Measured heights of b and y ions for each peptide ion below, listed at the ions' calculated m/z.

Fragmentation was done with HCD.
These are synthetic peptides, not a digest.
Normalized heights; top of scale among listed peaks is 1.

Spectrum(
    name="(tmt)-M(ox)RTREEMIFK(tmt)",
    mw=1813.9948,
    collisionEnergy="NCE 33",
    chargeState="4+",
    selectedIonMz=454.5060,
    mass=[262.176,307.171,350.185,376.276,393.865,431.560,480.273,523.344,524.774,533.307,590.294,591.331,636.428,641.855,646.836,767.469,896.511],
    y=[0.06,0.02,0.29,0.80,0.12,0.02,0.07,1.00,0.08,0.07,0.10,0.08,0.15,0.03,0.03,0.09,0.03],
    ann=["y2²⁺","b5³⁺","b6³⁺","y1","b7³⁺","b8³⁺","y9³⁺","y2","b6²⁺","b2","b7²⁺","y7²⁺","y3","y8²⁺","b8²⁺","y4","y5"]
)

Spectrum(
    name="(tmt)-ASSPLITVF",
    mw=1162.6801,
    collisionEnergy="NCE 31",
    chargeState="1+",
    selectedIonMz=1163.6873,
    mass=[301.207,388.239,475.271,572.324,685.408,689.423,798.492,899.540,998.608],
    y=[0.13,0.18,0.53,0.03,1.00,0.05,0.96,0.73,0.34],
    ann=["b1","b2","b3","b4","b5","y6","b6","b7","b8"]
)

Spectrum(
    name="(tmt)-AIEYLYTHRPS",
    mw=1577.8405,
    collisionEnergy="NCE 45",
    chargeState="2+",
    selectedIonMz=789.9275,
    mass=[203.103,301.207,359.204,414.291,496.263,543.334,597.310,706.397,760.374,819.481,873.458,982.545,1036.521,1083.592],
    y=[0.15,1.00,0.10,0.45,0.07,0.87,0.03,0.57,0.02,0.30,0.02,0.07,0.04,0.02],
    ann=["y2","b1","y3","b2","y4","b3","y5","b4","y6","b5","y7","b6","y8","b7"]
)

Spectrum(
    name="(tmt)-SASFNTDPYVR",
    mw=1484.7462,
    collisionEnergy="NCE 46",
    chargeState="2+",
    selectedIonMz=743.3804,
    mass=[175.119,274.187,317.202,388.239,437.251,475.271,534.303,622.340,736.383,837.430,952.457],
    y=[0.70,0.11,0.34,0.24,0.04,0.38,1.00,0.16,0.13,0.02,0.11],
    ann=["y1","y2","b1","b2","y3","b3","y4","b4","b5","b6","b7"]
)

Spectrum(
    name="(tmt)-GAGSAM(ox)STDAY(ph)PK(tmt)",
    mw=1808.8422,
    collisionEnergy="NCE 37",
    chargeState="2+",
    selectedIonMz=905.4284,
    mass=[287.192,358.229,376.276,415.250,473.328,502.282,573.319,716.358,720.355,787.395,902.422,1003.470,1023.461,1090.502,1094.499,1337.528],
    y=[0.09,0.16,0.13,0.10,1.00,0.14,0.20,0.09,0.05,0.37,0.08,0.08,0.11,0.04,0.06,0.03],
    ann=["b1","b2","y1","b3","y2","b4","b5","y3","b6","y4","y5","y6","b9","y7","b10","b11"]
)